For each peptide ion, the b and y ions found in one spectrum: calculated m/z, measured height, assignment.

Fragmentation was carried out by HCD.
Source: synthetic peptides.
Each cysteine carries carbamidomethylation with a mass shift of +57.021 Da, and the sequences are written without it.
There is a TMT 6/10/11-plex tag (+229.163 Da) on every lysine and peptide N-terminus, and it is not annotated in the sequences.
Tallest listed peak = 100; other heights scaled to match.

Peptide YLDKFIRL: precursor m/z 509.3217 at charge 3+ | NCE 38
132.102	5	y1
288.203	6	y2
393.234	18	b1
401.287	4	y3
453.310	59	y5^2
489.805	83	b4^2
506.318	10	b2
510.824	16	y6^2
548.355	4	y4
563.339	100	b5^2
567.366	16	y7^2
619.881	45	b6^2
621.345	56	b3
978.602	1	b4

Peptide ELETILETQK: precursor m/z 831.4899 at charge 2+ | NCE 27
359.213	92	b1
376.276	79	y1
472.297	55	b2
504.334	34	y2
601.339	89	b3
605.382	96	y3
702.387	57	b4
734.425	68	y4
815.471	85	b5
847.509	100	y5
928.555	47	b6
960.593	27	y6
1057.598	44	b7
1061.640	38	y7
1158.646	13	b8
1190.683	19	y8
1286.704	7	b9
1303.767	22	y9

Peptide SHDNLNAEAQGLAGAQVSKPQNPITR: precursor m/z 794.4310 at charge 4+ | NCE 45
175.119	13	y1
227.634	14	b2^2
276.167	4	y2
285.148	32	b3^2
317.202	9	b1
342.169	100	b4^2
398.711	26	b5^2
454.261	16	b2
455.733	41	b6^2
486.303	16	y4
491.251	27	b7^2
555.773	8	b8^2
569.288	34	b3
591.291	3	b9^2
600.346	5	y5
635.377	6	y9^2
655.320	4	b10^2
683.331	31	b4
683.831	2	b11^2
684.912	4	y10^2
728.405	2	y6
748.941	3	y11^2
784.460	6	y12^2
796.415	12	b5
812.970	8	y13^2
825.458	31	y7
848.489	7	y14^2
905.031	2	y15^2
910.458	13	b6
933.542	3	y16^2
953.484	2	b17^2
981.495	6	b7
1110.538	6	b8
1181.575	2	b9
1269.748	10	y9
1368.816	4	y10
1496.875	2	y11
1624.933	3	y13
1695.970	2	y14

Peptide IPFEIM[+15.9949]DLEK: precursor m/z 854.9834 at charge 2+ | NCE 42
343.254	100	b1
376.276	46	y1
440.307	4	b2
505.318	19	y2
587.375	4	b3
618.402	28	y3
716.418	10	b4
733.429	11	y4
829.502	2	b5

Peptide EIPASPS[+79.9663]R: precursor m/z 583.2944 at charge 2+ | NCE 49
175.119	34	y1
359.213	100	b1
472.297	54	b2
569.350	8	b3
640.387	16	b4
727.419	7	b5

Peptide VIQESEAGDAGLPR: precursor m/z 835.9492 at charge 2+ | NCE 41
175.119	22	y1
272.172	25	y2
329.239	58	b1
385.256	3	y3
442.323	24	b2
513.314	100	y5
570.381	18	b3
628.341	4	y6
685.363	3	y7
699.424	17	b4
756.400	11	y8
786.456	8	b5
885.442	3	y9
915.498	10	b6
972.474	9	y10
986.536	3	b7
1043.557	2	b8
1101.517	3	y11
1158.584	8	b9
1229.576	5	y12
1286.643	4	b11
1342.660	7	y13

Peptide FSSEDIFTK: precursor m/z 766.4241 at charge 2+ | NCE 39
376.276	43	y1
377.239	38	b1
464.271	20	b2
477.323	40	y2
551.303	9	b3
624.392	39	y3
680.345	15	b4
737.476	34	y4
795.372	100	b5
852.503	11	y5
908.456	24	b6
981.545	4	y6
1055.525	14	b7
1068.578	7	y7
1155.609	12	y8
1156.572	10	b8

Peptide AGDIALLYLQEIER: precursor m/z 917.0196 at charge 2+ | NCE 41
175.119	49	y1
301.207	16	b1
304.162	6	y2
358.229	8	b2
417.246	17	y3
473.256	100	b3
546.288	5	y4
586.340	27	b4
657.377	58	b5
674.347	5	y5
770.461	57	b6
787.431	6	y6
883.545	37	b7
950.494	8	y7
1046.608	13	b8
1063.578	7	y8
1159.692	4	b9
1176.662	6	y9
1247.699	8	y10
1287.751	1	b10
1360.783	17	y11
1475.810	1	y12
1532.832	4	y13

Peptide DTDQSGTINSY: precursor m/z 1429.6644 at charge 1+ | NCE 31
345.197	18	b1
446.245	9	b2
561.272	100	b3
689.330	39	b4
776.362	32	b5
833.384	28	b6
934.432	78	b7
1047.516	45	b8
1161.558	48	b9
1248.591	14	b10

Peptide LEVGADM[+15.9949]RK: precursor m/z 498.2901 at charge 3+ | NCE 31
266.692	3	y2^2
340.210	100	y3^2
343.254	5	b1
376.276	6	y1
472.297	10	b2
511.287	3	y7^2
571.365	5	b3
575.808	2	y8^2
628.387	5	b4
699.424	5	b5
814.451	87	b6

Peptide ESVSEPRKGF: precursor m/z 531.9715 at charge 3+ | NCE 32
359.213	2	b1
417.263	100	y5^2
446.245	2	b2
545.313	4	b3
580.366	2	y3
618.351	3	y9^2
632.345	5	b4
761.388	27	b5

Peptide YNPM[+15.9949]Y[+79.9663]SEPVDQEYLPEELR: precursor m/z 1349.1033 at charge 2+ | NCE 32
175.119	24	y1
288.203	33	y2
393.234	34	b1
417.246	18	y3
507.276	79	b2
546.288	4	y4
604.329	7	b3
643.341	100	y5
751.365	14	b4
756.425	24	y6
919.488	26	y7
994.394	14	b5
1048.531	10	y8
1081.426	3	b6
1176.589	80	y9
1210.469	27	b7
1291.616	23	y10
1406.590	6	b9
1487.738	52	y12
1521.617	21	b10
1616.780	11	y13
1703.812	17	y14
1946.842	6	y15